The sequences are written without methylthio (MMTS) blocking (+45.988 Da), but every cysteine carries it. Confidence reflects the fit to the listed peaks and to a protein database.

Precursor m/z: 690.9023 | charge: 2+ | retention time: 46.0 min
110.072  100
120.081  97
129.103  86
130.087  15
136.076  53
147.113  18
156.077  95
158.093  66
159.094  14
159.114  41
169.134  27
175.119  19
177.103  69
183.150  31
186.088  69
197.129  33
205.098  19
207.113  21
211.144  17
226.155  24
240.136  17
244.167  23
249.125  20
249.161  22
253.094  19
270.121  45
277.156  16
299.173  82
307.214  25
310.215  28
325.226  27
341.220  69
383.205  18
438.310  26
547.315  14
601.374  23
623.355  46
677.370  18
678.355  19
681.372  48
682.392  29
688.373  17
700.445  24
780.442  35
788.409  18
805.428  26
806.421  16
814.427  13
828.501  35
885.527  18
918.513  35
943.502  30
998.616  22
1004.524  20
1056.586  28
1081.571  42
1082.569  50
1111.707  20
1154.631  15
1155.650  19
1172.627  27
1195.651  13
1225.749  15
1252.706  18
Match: KPVLYVGAGILNH (confidence 99%)
Matched intensity: 50% | Bonds covered: 11 of 12 | From protein: Acetolactate synthase catalytic subunit, mitochondrial (ILV2, P07342) | Protein positions: 301-313 | Precursor neutral mass: 1379.790 Da | Cleavage: one end was not made by the enzyme | Residues whose order the peaks leave open: G7-A8
Labelled peaks:
mz,ion
110.072,immonium H
136.076,immonium Y
156.077,y1
186.088,internal GAG
226.155,b2
253.094,y2-NH3
270.121,y2
299.173,internal GAGI
307.214,b3-H2O
310.215,internal PVL
325.226,b3
341.220,internal ILN
383.205,y3
438.310,b4
601.374,b5
681.372,y7
682.392,prec-NH3^2
700.445,b6
780.442,y8
828.501,b8
885.527,b9
943.502,y9
998.616,b10
1056.586,y10
1111.707,b11
1155.650,y11
1225.749,b12
1252.706,y12

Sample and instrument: The sample originates from Saccharomyces cerevisiae. Experimental condition: material: mitochondria; method: Orbitrap Exploris 480, DDA positive mode. Protease: trypsin.